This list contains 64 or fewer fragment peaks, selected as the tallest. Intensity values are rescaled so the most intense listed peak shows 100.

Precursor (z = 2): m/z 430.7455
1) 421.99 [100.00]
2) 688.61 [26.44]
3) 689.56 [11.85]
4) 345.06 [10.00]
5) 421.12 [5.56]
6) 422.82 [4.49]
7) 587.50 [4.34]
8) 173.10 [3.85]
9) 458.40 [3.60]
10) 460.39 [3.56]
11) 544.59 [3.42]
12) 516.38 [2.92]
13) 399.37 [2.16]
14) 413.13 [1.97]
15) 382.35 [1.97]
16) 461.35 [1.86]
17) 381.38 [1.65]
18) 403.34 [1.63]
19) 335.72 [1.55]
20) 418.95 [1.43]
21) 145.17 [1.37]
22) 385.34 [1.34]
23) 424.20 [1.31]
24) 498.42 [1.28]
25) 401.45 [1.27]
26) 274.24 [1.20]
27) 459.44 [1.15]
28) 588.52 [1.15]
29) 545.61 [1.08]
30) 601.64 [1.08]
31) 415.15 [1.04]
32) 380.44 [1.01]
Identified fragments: y(4) at 458.40; y(5) +E at 587.50; y(6) +T at 688.61; b(2) +TA at 173.10; b(5) +TEL at 516.38; y(6)^2 or y(3) at 345.06; prec-H2O^2 at 421.99; y(4) isotope at 459.44; y(5) isotope at 588.52; y(6) isotope at 689.56
ID: TATELGIR [0.99]
PTMs: none; Calculated monoisotopic mass: 859.4763 Da; Share of listed intensity explained: 79%; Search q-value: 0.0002; Stretches of unproven order: T1-A2, G6-R8

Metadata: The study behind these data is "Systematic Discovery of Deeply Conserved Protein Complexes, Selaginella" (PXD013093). Source organism: Selaginella moellendorffii. Recorded for this sample: run type: fraction series; material: green tissue; extract: native protein extract, size exclusion chromatography; fraction: SEC fraction 06. Proteins were subjected to digestion with trypsin. Source instrument: Orbitrap Fusion Lumos. Fragment m/z values are accurate only to about 0.5.